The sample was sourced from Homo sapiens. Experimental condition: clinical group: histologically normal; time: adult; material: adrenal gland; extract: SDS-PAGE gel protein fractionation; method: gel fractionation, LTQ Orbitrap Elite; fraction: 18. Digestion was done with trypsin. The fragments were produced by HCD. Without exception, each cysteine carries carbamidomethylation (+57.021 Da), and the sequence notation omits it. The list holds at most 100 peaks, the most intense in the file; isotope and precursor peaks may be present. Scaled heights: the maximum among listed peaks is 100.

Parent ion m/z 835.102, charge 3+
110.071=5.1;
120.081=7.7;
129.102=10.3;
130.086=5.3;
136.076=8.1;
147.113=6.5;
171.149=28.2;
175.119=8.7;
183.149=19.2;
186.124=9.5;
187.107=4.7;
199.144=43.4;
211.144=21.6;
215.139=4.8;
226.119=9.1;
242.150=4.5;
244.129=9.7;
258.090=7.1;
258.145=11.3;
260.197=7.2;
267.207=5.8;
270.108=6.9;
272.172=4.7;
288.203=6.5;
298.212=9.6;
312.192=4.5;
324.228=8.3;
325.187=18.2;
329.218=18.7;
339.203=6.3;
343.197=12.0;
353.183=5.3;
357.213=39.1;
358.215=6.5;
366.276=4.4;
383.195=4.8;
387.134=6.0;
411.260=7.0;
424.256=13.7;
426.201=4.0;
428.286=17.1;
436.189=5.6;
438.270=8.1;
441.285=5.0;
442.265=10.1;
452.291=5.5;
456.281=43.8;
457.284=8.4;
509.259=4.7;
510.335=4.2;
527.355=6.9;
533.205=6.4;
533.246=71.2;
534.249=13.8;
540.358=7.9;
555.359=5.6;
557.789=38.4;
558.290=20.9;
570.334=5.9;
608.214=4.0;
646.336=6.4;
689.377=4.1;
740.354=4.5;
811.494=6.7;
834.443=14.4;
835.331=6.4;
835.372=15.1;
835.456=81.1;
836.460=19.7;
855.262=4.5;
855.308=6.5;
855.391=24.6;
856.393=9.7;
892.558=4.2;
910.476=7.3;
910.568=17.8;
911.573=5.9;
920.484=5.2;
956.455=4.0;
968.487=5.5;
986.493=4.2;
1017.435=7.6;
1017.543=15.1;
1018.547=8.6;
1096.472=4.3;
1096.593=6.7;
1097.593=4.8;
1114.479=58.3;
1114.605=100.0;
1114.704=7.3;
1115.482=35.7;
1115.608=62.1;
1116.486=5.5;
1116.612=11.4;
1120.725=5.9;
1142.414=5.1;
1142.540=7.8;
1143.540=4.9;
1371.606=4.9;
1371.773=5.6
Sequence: ELQKAIGAVPLIQGEYM(+15.99)IPCEK 60%; or something unlisted 40%
Observed mass: 2502.284 Da
Assigned peaks: 129.102: y1-H2O | 130.086: y1-NH3 | 136.076: immonium Y | 147.113: y1 | 215.139: a2 | 258.145: y2-H2O | 343.197: a3 | 353.183: b3-H2O | 436.189: y3 | 533.246: y4 | 534.249: y4 M+1 | 570.334: b5 | 740.354: y12-NH3 2+ | 920.484: b17-H2O 2+